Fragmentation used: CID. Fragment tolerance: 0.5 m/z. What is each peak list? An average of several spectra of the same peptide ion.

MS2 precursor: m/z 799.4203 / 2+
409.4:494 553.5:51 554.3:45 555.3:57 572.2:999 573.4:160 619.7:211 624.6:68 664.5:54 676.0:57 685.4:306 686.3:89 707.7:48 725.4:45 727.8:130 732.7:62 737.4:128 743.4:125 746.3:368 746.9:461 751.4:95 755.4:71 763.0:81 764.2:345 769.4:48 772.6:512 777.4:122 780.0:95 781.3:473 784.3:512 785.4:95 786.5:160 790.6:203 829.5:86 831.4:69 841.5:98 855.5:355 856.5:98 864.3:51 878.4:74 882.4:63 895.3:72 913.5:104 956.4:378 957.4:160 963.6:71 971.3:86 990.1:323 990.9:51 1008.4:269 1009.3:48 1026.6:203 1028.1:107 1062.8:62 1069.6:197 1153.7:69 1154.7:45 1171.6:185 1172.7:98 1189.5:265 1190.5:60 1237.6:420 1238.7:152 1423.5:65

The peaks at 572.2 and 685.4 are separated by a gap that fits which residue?
The interval measures 113.2 and matches leucine or isoleucine (L/I), residue mass 113.1.

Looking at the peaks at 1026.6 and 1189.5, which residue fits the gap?
Spacing 162.9 -> tyrosine (Y), residue mass 163.1.

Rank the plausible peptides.
SGSEPALTAVLYPHR
Probability correct: 99%

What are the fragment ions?
y3 at 409.4, y4-NH3 at 555.3, y4 at 572.2, y11^2+ at 619.7, y5 at 685.4, y5 isotope at 686.3, b8-H2O at 725.4, y13^2+ at 727.8, b8 at 743.4, y6 at 784.3, y6 isotope at 785.4, precursor-H2O^2+ at 790.6, y7 at 855.5, y7 isotope at 856.5, b10-H2O at 895.3, b10 at 913.5, y8 at 956.4, y8 isotope at 957.4, b11-H2O at 1008.4, b11-H2O isotope at 1009.3, b11 at 1026.6, y9 at 1069.6, b12-H2O at 1171.6, b12-H2O isotope at 1172.7, b12 at 1189.5, b12 isotope at 1190.5, y11 at 1237.6, y11 isotope at 1238.7, b14 at 1423.5

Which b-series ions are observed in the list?
b8, b10, b11, b12 and b14.

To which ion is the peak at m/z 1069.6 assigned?
The peak at m/z 1069.6 belongs to y9, i.e. the last 9 residues (LTAVLYPHR), charge 1+.